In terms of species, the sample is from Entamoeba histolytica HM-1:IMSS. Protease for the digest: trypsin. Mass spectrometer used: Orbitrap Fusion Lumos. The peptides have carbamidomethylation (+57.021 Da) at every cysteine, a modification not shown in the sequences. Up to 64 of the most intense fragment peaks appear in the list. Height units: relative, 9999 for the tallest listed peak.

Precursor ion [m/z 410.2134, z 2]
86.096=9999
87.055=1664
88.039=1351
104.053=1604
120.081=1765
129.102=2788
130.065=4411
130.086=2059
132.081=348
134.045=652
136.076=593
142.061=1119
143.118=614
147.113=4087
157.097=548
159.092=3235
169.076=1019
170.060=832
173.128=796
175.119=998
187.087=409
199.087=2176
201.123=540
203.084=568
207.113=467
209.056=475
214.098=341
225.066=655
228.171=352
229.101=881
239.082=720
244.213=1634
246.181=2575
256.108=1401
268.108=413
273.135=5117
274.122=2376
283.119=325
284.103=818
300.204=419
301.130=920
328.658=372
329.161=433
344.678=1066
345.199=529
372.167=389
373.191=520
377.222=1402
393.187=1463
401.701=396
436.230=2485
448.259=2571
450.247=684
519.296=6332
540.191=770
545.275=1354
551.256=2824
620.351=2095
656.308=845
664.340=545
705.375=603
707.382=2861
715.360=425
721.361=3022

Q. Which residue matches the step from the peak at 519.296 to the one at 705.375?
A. The gap comes to 186.079. The residue that fits is tryptophan (W), residue mass 186.079.

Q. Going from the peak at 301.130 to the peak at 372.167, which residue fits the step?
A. Peak-to-peak difference 71.037; matches alanine (A), residue mass 71.037.

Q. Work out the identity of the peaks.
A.
147.113 → y1 +K
246.181 → y2 +V
377.222 → y3 +M
448.259 → y4 +A
519.296 → y5 +A
705.375 → y6 +W
301.130 → b2 +NW
372.167 → b3 +A
129.102 → y1-H2O
130.086 → y1-NH3
228.171 → y2-H2O
344.678 → y6-NH3++
283.119 → b2-H2O
284.103 → b2-NH3
87.055 → a1
273.135 → a2
401.701 → prec-NH3++
274.122 → int AAM
329.161 → int WAA
373.191 → int AAMV
104.053 → Imm-M
159.092 → Imm-W

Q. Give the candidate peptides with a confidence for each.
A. NWAAMVK (0.99)

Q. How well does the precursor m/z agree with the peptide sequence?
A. Theoretical m/z 410.2127; mass error +1.6 ppm.

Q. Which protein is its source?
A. Large ribosomal subunit protein uL4 (RPL4, O15594), residues 322 to 328; it is shared, with other genes numbering 3.